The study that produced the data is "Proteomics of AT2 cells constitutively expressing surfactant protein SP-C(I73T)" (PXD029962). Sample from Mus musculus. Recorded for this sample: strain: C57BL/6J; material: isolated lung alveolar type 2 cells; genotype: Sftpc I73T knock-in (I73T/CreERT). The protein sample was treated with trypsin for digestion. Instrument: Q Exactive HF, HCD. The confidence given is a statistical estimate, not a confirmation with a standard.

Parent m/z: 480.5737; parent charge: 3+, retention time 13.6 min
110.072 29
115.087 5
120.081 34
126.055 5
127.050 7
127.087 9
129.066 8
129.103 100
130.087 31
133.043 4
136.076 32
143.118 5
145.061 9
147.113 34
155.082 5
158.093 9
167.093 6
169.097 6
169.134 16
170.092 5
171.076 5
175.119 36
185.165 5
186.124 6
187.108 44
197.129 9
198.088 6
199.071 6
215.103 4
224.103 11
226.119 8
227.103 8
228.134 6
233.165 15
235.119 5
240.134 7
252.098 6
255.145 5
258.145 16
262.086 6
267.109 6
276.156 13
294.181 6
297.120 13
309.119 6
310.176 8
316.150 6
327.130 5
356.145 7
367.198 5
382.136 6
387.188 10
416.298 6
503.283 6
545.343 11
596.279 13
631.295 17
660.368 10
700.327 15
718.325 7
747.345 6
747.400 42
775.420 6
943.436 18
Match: DGPVKPQSPEEEK
Confidence in the match: 90%
Mods: none
Calculated mass: 1438.6940 Da
Matched intensity: 34%
Cleavages seen: 5 of 12
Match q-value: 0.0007
Source protein: Zinc transporter SLC39A7 (Slc39a7, Q31125)
Location: 305-317
Organism: Mus musculus
Identified fragments:
ion	m/z
y1-H2O	129.103
y1-NH3	130.087
a2	145.061
y1	147.113
b5-H2O²⁺	240.134
b3-H2O	252.098
y2-H2O	258.145
y2	276.156
y5²⁺	316.150
internal-PEE	356.145
y3-H2O	387.188
y5	631.295
y6	718.325
y8	943.436